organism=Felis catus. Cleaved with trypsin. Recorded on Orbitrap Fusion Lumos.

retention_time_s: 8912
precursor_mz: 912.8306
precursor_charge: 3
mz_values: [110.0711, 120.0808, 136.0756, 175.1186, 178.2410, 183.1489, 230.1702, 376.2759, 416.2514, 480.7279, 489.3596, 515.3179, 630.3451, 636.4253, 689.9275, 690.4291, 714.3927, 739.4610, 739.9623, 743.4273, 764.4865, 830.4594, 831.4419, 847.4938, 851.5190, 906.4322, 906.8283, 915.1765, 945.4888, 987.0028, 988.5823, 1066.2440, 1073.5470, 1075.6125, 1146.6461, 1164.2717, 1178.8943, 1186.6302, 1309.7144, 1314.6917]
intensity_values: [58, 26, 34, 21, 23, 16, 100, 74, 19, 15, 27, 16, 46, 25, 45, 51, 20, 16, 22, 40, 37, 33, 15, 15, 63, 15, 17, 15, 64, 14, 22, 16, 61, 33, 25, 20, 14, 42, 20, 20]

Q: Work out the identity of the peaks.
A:
110.07 → imm. H
120.08 → imm. F
136.08 → imm. Y
230.17 → tag ion
376.28 → y1
416.25 → b1
489.36 → y2
515.32 → b2
630.35 → b3
636.43 → y3
743.43 → b4
764.49 → y4
830.46 → b5
851.52 → y5
906.83 → prec-H2O+++
945.49 → b6
987.00 → b15++
988.58 → y6
1073.55 → b7
1075.61 → y7
1146.65 → y8
1186.63 → b8
1309.71 → y9
1314.69 → b9

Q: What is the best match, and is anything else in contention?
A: [TMT6plex]-WVDISDQLQLYASHSQFIK[TMT6plex]
Match confidence: 0.99

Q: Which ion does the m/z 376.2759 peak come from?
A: Peak m/z 376.2759 -> y1: the last residue (K), charge 1+.

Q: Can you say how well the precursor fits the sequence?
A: Computed m/z 912.8302, giving +0.4 ppm error.

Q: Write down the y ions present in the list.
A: y1, y2, y3, y4, y5, y6, y7, y8 and y9.

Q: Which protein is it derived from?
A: Nudix hydrolase domain-containing protein (NUDT9, A0ABI7YR93), residues 311 to 329.